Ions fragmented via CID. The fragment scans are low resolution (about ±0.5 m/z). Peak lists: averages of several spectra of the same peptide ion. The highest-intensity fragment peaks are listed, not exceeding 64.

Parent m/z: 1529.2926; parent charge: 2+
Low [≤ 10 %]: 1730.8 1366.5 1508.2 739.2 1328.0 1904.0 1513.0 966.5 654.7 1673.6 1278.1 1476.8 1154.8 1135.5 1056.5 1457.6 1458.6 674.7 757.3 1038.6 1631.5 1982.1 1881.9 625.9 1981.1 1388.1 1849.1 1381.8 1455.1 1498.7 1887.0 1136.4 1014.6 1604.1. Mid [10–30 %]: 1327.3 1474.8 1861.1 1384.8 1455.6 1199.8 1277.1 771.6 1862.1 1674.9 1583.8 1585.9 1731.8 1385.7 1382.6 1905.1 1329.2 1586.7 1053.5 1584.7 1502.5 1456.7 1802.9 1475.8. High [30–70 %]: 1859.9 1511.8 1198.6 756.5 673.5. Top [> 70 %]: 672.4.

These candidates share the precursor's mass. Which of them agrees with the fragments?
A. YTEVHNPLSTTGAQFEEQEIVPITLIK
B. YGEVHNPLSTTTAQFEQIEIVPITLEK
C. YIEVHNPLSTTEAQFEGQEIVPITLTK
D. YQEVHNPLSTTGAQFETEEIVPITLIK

C fits best. Matched b and y ions: 2 for A, 4 for B, 18 for C and 10 for D.

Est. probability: 99%
Fragment assignments:
672.4: y6
673.5: y6 M+1
739.2: b6-NH3
756.5: b6
771.6: y7
966.5: b8
1053.5: b9
1154.8: b10
1198.6: y11
1277.1: y23++
1328.0: y12
1366.5: b12-H2O
1384.8: b12
1385.7: b12 M+1
1455.6: b13
1456.7: b13 M+1
1474.8: y13
1475.8: y13 M+1
1583.8: b14
1584.7: b14 M+1
1585.9: y14-NH3
1730.8: b15
1802.9: y16
1859.9: b16
1861.1: b16 M+1
1887.0: y17-NH3
1904.0: y17
1905.1: y17 M+1